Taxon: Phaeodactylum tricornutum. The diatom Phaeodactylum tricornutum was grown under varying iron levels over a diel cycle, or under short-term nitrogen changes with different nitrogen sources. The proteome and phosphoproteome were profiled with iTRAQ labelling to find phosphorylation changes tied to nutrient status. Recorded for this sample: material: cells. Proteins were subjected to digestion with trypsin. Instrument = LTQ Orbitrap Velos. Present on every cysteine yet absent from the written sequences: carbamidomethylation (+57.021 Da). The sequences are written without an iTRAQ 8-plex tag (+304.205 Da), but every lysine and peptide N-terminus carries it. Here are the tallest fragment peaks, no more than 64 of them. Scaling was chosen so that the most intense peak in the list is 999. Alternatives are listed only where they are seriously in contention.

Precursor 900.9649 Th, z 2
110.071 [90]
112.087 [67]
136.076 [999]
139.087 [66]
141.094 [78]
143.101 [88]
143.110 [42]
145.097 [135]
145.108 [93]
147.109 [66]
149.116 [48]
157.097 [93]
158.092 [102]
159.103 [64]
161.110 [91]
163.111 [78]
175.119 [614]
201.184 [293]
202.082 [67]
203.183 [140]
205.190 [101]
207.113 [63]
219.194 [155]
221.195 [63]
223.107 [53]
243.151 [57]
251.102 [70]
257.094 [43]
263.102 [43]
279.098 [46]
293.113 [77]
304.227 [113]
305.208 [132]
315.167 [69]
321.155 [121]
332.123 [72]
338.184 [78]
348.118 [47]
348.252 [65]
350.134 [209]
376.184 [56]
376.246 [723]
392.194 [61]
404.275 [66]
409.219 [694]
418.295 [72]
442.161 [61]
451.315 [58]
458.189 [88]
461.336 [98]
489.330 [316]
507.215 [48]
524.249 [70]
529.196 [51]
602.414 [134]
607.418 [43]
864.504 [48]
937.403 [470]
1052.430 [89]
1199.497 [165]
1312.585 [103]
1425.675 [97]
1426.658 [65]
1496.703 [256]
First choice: ALIFDSYYDAYR
Estimated confidence: confident
Modifications: only the fixed ones
Formula: C78[13C]7H121N18[15N]O24
Theoretical neutral mass: 1799.9037 Da
Explained intensity: 65%
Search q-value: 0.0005
Labelled peaks: y1 175.12, y2 338.18, y3 409.22, y4 524.25, y7 937.40, y8 1052.43, y9 1199.50, y10 1312.59, y11 1425.68, b1 376.25, b2 489.33, b3 602.41, b5 864.50, y1-NH3 158.09, y2-NH3 321.16, y3-NH3 392.19, y4-NH3 507.22, a1 348.25, a2 461.34, internal SY-CO 223.11, internal SY 251.10, internal FD 263.10, internal YD 279.10, internal FDS-H2O 332.12, internal FDS 350.13, internal IFD 376.18, internal YYD 442.16, internal DSYY 529.20, Imm-R-NH3 112.09, Imm-Y 136.08